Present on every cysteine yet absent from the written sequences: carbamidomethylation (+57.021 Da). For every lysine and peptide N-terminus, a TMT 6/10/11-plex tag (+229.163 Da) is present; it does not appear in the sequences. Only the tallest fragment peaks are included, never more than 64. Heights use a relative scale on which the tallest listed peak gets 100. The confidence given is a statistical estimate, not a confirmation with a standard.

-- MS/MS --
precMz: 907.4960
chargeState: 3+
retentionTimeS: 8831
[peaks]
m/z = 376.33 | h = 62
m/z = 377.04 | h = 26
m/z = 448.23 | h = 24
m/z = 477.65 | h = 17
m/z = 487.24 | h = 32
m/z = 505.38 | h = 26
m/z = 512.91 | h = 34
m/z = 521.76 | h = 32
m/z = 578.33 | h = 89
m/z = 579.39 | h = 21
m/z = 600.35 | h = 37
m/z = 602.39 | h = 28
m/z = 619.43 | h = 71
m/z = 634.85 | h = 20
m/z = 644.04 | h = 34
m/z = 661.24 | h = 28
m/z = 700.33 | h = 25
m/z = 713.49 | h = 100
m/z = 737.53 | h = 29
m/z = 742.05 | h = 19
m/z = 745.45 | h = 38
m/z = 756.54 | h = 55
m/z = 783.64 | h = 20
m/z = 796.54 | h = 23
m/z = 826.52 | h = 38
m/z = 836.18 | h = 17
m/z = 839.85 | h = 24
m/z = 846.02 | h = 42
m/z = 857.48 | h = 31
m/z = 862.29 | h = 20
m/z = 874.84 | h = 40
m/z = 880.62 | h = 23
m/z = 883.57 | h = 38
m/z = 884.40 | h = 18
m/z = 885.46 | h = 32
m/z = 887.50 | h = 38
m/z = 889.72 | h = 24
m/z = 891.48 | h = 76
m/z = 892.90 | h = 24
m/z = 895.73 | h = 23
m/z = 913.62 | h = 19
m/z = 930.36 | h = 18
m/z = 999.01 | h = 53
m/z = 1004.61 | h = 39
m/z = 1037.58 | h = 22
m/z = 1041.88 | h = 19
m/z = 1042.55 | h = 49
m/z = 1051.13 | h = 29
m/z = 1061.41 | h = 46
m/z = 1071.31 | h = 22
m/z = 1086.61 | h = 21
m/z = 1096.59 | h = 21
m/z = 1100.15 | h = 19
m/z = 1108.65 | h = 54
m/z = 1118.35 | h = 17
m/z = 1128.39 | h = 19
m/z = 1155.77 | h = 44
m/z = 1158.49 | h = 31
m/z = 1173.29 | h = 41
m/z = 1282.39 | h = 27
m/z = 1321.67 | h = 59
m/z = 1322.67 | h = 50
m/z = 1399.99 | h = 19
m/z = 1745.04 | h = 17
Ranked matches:
* TGVLILSELMIYCLEHNEK	99%
Elemental formula: C116[13C]8H204N26[15N]2O35S2
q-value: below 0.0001
Protein match: Tyrosine-protein phosphatase non-receptor type 14 (PTPN14, Q15678)
Organism: Homo sapiens
Observed mass: 2719.466 Da
Fragment matches: 713.49 [b5+]; 578.33 [b9++]; 619.43 [y3+]; 376.33 [y1+]; 1321.67 [y8+]; 756.54 [y4+]; 1108.65 [b17++]; 1322.67 [y8+ iso1]; 1042.55 [b8+ or b16-H2O++]; 1061.41 [y15++]; 1155.77 [b9+]; 1173.29 [b18++]; 1004.61 [y14++]; 745.45 [y16+++]; 826.52 [b6+]; 600.35 [b4+]; 644.04 [b10++]; 885.46 [y5+]; 487.24 [b3+]; 1158.49 [y7+]; 602.39 [y3-NH3+]; 505.38 [y2+]; 700.33 [b11++]; 839.85 [y11++]; 783.64 [y10++]; 862.29 [b13++]; 634.85 [b10-H2O++]; 1399.99 [b11+]; 913.62 [b7+]

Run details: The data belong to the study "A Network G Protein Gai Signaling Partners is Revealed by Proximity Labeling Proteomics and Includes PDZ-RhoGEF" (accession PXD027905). The specimen is from Homo sapiens. The peptides result from digestion with trypsin. Fragmentation by CID; spectra measured on Orbitrap Fusion. The fragment scans are low resolution (about ±0.5 m/z).